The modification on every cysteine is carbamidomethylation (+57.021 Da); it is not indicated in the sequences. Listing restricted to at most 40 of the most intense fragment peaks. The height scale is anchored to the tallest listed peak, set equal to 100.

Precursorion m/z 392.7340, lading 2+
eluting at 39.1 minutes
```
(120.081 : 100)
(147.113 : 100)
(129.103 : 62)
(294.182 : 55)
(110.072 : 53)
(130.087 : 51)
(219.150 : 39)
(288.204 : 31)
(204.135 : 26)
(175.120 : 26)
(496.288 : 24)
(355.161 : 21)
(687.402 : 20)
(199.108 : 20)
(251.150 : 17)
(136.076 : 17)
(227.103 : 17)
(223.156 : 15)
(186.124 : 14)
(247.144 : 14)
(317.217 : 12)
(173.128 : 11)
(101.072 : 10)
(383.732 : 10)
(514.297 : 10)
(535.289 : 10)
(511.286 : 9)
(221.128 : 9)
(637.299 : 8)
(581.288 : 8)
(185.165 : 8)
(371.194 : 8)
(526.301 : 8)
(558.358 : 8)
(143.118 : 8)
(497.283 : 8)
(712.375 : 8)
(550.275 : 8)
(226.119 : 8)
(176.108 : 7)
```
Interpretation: PEQLIGK - 98%
Modifications: none
Chemical formula: C35H61N9O11
Mass error: +5.6 ppm
Intensity explained: 42%
Backbone bonds with an ion: 6 of 6
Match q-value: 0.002
Measured neutral mass: 783.453 Da
Explained peaks: Q immonium at 101.072; y1-H2O at 129.103; y1-NH3 at 130.087; y1 at 147.113; y2-H2O at 186.124; a2 at 199.108; y2 at 204.135; b2 at 227.103; y3 at 317.217; b3 at 355.161; internal-EQL at 371.194; precursor-H2O^2+ at 383.732; y5 at 558.358; y6 at 687.402

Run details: Protease used: trypsin. Ions fragmented via HCD.